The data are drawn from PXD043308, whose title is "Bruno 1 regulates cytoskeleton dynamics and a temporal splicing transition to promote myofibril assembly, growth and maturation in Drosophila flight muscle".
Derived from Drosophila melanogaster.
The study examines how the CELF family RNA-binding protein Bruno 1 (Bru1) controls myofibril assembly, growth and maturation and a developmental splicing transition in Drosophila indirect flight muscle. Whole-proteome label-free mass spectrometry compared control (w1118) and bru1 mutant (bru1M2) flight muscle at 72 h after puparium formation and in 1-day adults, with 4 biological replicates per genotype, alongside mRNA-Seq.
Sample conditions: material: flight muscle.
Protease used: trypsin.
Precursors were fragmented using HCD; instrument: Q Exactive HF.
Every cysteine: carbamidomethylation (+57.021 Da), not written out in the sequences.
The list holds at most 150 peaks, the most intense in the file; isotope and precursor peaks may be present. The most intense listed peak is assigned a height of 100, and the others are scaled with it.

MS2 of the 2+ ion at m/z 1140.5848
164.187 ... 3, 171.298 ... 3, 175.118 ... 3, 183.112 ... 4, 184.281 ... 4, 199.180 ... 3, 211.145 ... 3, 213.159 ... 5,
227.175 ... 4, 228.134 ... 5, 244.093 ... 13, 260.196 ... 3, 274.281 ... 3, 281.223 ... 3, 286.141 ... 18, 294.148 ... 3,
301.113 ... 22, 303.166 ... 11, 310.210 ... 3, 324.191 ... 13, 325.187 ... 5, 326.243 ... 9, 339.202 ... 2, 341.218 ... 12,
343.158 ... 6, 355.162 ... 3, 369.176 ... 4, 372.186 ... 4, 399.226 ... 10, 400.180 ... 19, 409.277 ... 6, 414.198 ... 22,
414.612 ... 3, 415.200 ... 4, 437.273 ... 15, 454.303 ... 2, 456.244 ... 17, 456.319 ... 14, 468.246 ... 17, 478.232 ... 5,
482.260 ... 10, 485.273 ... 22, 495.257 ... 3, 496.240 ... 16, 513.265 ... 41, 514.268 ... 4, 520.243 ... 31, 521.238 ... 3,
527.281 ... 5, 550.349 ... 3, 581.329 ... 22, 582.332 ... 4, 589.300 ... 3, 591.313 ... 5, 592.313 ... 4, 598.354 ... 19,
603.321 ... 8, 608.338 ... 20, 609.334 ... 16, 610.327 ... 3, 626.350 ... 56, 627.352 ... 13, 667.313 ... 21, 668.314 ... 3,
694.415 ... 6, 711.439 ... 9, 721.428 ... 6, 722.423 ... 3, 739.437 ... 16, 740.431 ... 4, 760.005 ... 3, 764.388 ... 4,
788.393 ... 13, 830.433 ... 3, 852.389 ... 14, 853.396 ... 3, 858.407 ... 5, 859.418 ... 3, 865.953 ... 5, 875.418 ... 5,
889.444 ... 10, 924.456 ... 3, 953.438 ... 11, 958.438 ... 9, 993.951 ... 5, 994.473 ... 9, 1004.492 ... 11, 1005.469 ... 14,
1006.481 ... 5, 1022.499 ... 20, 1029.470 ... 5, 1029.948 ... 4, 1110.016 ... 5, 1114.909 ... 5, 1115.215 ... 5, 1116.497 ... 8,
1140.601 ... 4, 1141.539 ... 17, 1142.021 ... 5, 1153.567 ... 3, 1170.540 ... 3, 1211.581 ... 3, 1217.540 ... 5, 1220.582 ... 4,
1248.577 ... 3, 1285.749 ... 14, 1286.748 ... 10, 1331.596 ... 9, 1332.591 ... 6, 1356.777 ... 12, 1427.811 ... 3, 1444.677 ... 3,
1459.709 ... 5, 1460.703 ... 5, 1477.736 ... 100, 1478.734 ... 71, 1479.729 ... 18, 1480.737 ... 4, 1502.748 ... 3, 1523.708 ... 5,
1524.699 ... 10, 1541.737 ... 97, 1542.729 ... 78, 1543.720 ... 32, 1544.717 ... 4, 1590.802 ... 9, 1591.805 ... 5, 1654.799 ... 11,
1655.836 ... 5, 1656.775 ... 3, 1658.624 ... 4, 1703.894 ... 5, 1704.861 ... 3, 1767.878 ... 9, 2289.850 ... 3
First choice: LGDQVLIPLNTYTGQFPEM(ox)K
Certainty: firm
Lower-ranked matches: none
Mods: oxidation on M19
Elemental formula: C103H162N24O32S
Theoretical neutral mass: 2279.1508 Da
Error: +1.9 ppm
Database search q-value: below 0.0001
Protein match: Amphiphysin (Amph, Q7KLE5)
Location: 113-132
Protein's organism: Drosophila melanogaster
Neutral mass: 2279.155 Da
Order not shown by the fragments: L1-D3, G14-Q15, P17-E18, M19-K20
Peak assignments: [(199.180, "internal LI-CO"), (211.145, "internal IP"), (213.159, "internal VL"), (227.175, "internal LI"), (228.134, "internal QV"), (244.093, "internal DQ"), (286.141, "b3"), (294.148, "y2"), (301.113, "internal GDQ"), (325.187, "internal PLN"), (326.243, "internal VLI"), (341.218, "internal QVL"), (400.180, "internal GDQV"), (414.198, "b4"), (415.200, "b4 iso1"), (454.303, "internal QVLI"), (456.244, "y4-CH4SO"), (485.273, "a5"), (495.257, "b5-H2O"), (496.240, "b5-NH3"), (513.265, "b5"), (514.268, "b5 iso1"), (520.243, "y4"), (589.300, "internal PLNTY"), (598.354, "a6"), (608.338, "b6-H2O"), (609.334, "b6-NH3"), (626.350, "b6"), (627.352, "b6 iso1"), (667.313, "y5"), (668.314, "y5 iso1"), (711.439, "a7"), (721.428, "b7-H2O"), (739.437, "b7"), (788.393, "y7-CH4SO"), (852.389, "y7"), (853.396, "y7 iso1"), (889.444, "y8-CH4SO"), (953.438, "y8"), (1116.497, "y9"), (1217.540, "y10"), (1331.596, "y11"), (1332.591, "y11 iso1"), (1444.677, "y12"), (1477.736, "y13-CH4SO"), (1478.734, "y13-CH4SO iso1"), (1479.729, "y13-CH4SO iso2"), (1480.737, "y13-CH4SO iso3"), (1523.708, "y13-H2O"), (1524.699, "y13-NH3"), (1541.737, "y13"), (1542.729, "y13 iso1"), (1543.720, "y13 iso2"), (1544.717, "y13 iso3"), (1654.799, "y14"), (1703.894, "y15-CH4SO"), (1767.878, "y15")]